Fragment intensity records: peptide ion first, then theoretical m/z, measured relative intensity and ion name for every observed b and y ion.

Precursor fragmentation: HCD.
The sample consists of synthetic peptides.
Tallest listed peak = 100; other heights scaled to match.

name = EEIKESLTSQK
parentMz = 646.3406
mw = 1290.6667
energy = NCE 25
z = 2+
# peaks
259.0925/50 (b2);
517.2980/100 (y9 2+);
663.3672/25 (y6);
792.4098/50 (y7);
920.5048/50 (y8)
$$$$

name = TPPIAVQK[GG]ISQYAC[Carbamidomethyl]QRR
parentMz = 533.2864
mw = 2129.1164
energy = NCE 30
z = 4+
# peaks
175.1190/8 (y1);
199.1077/27 (b2);
207.1079/1 (y4 3+);
296.1605/2 (b3);
409.2445/3 (b4);
427.2085/5 (y6 2+);
475.2456/3 (y10 3+);
480.2816/9 (b5);
491.2378/11 (y7 2+);
517.9318/2 (y11 3+);
534.7538/100 (y8 2+);
550.9546/4 (y12 3+);
574.6337/5 (y13 3+);
579.3501/8 (b6);
591.2958/82 (y9 2+);
612.3283/6 (y14 3+);
644.6793/95 (y15 3+);
677.0302/15 (y16 3+);
707.4086/6 (b7);
712.3648/38 (y10 2+);
776.3940/34 (y11 2+);
825.9283/23 (y12 2+);
861.4468/98 (y13 2+);
917.9889/16 (y14 2+)
$$$$

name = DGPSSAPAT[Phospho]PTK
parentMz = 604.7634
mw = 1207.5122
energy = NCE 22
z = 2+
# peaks
147.1128/6 (y1);
270.1085/7 (b3);
345.2133/10 (y3);
357.1405/8 (b4);
444.1725/11 (b5);
515.2096/32 (b6);
518.7392/86 (y10 2+);
526.2272/11 (y4);
547.2499/18 (y11 2+);
694.3171/100 (y6);
765.3542/41 (y7);
852.3863/35 (y8);
939.4183/15 (y9)
$$$$